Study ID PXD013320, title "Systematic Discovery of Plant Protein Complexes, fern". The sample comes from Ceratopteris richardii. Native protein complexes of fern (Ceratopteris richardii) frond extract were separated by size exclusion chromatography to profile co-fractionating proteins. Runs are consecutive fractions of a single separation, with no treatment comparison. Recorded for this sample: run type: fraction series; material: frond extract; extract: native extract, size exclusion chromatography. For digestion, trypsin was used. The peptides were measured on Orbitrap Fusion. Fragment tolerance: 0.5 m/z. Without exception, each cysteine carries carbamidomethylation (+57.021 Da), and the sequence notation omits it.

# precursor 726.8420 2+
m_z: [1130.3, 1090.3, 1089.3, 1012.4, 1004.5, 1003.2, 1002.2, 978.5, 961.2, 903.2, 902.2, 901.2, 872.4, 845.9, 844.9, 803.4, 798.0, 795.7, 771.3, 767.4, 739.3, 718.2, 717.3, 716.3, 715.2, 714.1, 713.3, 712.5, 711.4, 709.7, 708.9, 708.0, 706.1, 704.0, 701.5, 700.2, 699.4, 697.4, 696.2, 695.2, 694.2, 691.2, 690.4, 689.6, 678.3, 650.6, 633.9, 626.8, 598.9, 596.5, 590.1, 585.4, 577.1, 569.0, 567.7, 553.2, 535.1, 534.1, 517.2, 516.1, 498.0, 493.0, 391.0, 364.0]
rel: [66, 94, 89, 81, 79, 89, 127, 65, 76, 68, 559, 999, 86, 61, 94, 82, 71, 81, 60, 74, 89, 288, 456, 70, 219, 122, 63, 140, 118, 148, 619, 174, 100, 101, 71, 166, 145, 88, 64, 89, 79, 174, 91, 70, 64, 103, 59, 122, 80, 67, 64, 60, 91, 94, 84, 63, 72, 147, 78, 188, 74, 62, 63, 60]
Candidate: EAYSTPLNWDTR, 99%
Mods: none
Theoretical neutral mass: 1451.6681 Da
Mass error: +0.9 ppm
Backbone bonds with an ion: 7 of 11
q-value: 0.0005
Protein: Protein kinase domain-containing protein (KP509_03G030300, A0A8T2UYI8)
Position in protein: 464-475
Annotation: 364.0 b3, 391.0 y3, 534.1 b5-H2O, 577.1 y4, 626.8 y10(2+), 691.2 y5, 901.2 y7, 902.2 y7 13C, 1002.2 y8, 1003.2 y8 13C, 1089.3 y9